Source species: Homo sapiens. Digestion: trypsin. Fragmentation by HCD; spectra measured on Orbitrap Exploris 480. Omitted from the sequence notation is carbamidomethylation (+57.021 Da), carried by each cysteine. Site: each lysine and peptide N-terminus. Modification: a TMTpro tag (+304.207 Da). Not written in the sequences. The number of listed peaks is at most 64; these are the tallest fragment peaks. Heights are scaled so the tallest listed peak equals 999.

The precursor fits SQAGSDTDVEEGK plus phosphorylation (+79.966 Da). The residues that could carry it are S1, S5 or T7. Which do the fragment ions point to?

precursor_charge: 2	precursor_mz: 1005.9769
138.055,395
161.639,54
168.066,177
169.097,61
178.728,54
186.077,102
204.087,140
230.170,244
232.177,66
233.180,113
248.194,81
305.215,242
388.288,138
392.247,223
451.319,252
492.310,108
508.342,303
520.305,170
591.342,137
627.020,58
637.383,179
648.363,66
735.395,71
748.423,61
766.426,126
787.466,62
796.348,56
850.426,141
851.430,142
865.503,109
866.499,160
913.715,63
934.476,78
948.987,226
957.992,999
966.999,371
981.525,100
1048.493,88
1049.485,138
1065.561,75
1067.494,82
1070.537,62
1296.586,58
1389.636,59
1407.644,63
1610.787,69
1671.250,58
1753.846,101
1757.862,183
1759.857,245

A fit to b5 at 735.395 and b6 at 850.426 is obtained with T7 and not with S5. Supporting ion data: b1 at 392.247, b2 at 520.305 and b6 at 850.426. Fit: T7, not S1. The residue carrying it is T7: SQAGSDT[Phospho]DVEEGK.

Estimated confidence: 99%
Annotation:
305.215 cleaved tag
392.247 b1
451.319 y1
492.310 a2
508.342 y2
520.305 b2
591.342 b3
637.383 y3
648.363 b4
735.395 b5
748.423 y4-H2O
766.426 y4
850.426 b6
851.430 b6 iso1
865.503 y5
1048.493 b8-H3PO4